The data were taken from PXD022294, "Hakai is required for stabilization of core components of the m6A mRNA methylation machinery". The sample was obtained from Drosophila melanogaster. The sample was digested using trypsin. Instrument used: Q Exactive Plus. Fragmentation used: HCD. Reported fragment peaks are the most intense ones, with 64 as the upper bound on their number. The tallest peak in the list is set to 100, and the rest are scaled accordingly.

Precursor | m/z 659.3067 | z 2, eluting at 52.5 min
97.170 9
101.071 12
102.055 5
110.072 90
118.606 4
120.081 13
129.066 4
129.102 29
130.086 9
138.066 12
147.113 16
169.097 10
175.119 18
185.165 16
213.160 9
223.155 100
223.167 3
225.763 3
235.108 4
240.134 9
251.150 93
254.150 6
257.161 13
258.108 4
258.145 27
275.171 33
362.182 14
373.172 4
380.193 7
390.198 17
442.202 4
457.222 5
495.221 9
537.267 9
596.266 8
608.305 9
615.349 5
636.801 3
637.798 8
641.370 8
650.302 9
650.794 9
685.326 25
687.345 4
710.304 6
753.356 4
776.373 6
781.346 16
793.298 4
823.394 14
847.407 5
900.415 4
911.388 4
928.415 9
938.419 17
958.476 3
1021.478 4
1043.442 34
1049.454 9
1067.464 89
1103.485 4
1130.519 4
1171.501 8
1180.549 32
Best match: HIEDTNAFDQK (0.99)
Precursor mass error: -0.6 ppm; Explained intensity: 79%; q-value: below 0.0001
Peak assignments: y1 (147.113), y2 (275.171), y3 (390.198), y4 (537.267), y5 (608.305), y7 (823.394), y8 (938.419), y9 (1067.464), y10 (1180.549), b2 (251.150), b3 (380.193), b4 (495.221), b5 (596.266), b6 (710.304), b7 (781.346), b8 (928.415), b9 (1043.442), b10 (1171.501), y1-H2O (129.102), y1-NH3 (130.086), y2-H2O (257.161), y2-NH3 (258.145), y3-NH3 (373.172), y9-H2O (1049.454), b3-H2O (362.182), b8-NH3 (911.388), a2 (223.155), a7 (753.356), a8 (900.415), precursor-H2O(2+) (650.302), precursor-NH3(2+) (650.794), imm Q (101.071), imm E (102.055), imm H (110.072), imm F (120.081)